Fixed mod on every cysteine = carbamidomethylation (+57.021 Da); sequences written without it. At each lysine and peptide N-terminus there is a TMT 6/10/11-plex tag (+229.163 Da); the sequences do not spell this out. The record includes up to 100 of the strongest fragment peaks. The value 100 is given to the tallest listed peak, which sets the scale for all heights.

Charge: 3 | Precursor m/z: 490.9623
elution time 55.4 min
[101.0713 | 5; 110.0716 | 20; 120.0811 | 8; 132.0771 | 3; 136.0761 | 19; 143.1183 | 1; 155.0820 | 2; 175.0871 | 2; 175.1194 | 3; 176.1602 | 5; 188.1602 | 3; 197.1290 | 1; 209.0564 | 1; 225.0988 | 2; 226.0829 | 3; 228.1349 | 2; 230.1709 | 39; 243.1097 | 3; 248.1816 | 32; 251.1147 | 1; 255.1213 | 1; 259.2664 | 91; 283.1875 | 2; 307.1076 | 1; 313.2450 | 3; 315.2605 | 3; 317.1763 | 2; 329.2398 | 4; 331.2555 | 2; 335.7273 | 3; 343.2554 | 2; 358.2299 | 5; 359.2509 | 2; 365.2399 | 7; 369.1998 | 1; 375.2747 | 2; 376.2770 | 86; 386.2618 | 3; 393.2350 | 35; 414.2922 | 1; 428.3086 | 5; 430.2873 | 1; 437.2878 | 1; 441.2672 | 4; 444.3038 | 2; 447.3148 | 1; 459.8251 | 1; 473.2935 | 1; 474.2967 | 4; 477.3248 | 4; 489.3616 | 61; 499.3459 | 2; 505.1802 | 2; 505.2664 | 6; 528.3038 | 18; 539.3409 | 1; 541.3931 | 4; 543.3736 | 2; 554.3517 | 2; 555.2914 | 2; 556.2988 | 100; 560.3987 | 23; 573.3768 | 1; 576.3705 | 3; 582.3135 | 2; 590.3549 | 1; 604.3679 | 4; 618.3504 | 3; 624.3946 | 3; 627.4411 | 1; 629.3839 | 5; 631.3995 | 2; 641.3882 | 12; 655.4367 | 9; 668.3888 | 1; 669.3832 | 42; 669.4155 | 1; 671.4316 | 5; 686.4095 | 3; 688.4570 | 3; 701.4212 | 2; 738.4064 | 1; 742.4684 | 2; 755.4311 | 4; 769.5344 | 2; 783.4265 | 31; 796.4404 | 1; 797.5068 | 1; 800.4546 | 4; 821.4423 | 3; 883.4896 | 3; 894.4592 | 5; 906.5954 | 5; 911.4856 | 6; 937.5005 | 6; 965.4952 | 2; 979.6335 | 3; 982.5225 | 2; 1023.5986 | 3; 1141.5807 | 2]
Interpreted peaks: 556.2988 is b2, 376.2770 is y1, 489.3616 is y2, 669.3832 is b3, 230.1709 is whole tag, 393.2350 is b1, 783.4265 is b4, 560.3987 is y3, 136.0761 is imm. Y, 528.3038 is a2, 641.3882 is a3, 365.2399 is a1, 911.4856 is b5, 671.4316 is y4-NH3, 894.4592 is b5-NH3, 101.0713 is imm. Q, 755.4311 is a4, 883.4896 is a5, 688.4570 is y4, 243.1097 is int NQ, 982.5225 is b6, 543.3736 is y3-NH3, 965.4952 is b6-NH3, 228.1349 is int IN, 359.2509 is y1-NH3
Suggested sequence: YYINQAIK [99%]
Elemental formula: C64[13C]8H113N13[15N]2O17 | Calculated mass: 1469.8648 Da | Error: +0.2 ppm | Explained intensity: 61% | Bond coverage: 7 of 7 | Species: Bacillus subtilis | Precursor neutral mass: 1469.865 Da

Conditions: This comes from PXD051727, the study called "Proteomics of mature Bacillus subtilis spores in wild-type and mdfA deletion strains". The sample was taken from Bacillus subtilis PY79. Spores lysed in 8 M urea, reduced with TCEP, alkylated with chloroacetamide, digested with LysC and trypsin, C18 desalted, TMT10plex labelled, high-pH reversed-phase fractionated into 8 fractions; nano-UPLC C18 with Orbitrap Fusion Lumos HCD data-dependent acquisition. The sample: strain: PY79; material: mature spores; extract: high pH reversed-phase peptide fraction; fraction: 6. Proteins were proteolysed with trypsin.